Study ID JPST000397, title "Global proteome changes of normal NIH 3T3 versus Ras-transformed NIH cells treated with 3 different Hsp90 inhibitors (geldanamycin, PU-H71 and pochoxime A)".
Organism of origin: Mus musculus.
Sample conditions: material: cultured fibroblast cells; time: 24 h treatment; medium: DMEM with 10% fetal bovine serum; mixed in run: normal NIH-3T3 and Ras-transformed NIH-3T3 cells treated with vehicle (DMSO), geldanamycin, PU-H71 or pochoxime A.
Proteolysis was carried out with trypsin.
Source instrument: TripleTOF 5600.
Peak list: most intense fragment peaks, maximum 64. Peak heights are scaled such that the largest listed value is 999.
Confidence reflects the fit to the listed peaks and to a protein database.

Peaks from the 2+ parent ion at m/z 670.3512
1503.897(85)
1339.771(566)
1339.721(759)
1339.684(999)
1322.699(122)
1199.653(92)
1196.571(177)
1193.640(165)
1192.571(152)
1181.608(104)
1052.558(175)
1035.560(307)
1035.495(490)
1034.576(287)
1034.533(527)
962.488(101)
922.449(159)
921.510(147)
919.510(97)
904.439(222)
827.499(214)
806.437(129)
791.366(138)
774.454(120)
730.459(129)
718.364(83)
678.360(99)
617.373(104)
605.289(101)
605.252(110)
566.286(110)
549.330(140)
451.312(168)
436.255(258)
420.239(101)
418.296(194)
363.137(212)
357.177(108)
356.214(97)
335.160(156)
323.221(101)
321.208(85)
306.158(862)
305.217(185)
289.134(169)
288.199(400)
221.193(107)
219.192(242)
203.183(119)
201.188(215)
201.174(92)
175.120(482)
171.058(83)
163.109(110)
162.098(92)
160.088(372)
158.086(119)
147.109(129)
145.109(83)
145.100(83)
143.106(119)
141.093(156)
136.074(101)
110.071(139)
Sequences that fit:
1. [+304.2054]-MLEQLDMR (0.99)
Modifications: an iTRAQ 8-plex tag on the N-terminus
Monoisotopic mass: 1338.6942 Da
Share of listed intensity explained: 31%
Backbone bonds with an ion: 6 of 7
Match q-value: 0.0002
Precursor neutral mass: 1338.688 Da
Order taken from the database: E3-Q4
Fragment annotation:
mz,ion
175.12,y1
289.13,y2-NH3
306.16,y2
357.18,internal QLD
436.26,b1
549.33,b2
791.37,y6
806.44,b4
904.44,y7
919.51,b5
1034.53,b6
1339.68,precursor